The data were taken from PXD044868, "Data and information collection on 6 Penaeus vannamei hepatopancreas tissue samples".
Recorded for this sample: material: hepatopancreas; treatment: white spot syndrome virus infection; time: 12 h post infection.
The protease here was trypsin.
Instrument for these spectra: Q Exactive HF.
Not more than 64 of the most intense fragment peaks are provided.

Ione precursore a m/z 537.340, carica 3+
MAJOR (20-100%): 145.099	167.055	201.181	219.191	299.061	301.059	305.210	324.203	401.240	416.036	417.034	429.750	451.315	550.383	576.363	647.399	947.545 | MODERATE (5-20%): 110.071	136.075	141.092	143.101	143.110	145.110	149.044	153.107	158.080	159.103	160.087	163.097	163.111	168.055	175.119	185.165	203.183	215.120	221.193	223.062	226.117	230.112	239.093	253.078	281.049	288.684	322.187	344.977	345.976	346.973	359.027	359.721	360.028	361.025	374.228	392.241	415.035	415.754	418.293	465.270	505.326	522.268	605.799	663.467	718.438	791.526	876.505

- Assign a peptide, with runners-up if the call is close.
  [iTRAQ8plex]-SIAAATGALVK[iTRAQ8plex]
Match probability: 99%

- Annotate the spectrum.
  y1 = 451.32 | y2 = 550.38 | y3 = 663.47 | y5 = 791.53 | b1 = 392.24 | b2 = 505.33 | b3 = 576.36 | b4 = 647.40 | b5 = 718.44 | b7 = 876.51 | b8 = 947.55 | ATG internal = 230.11 | tag ion = 305.21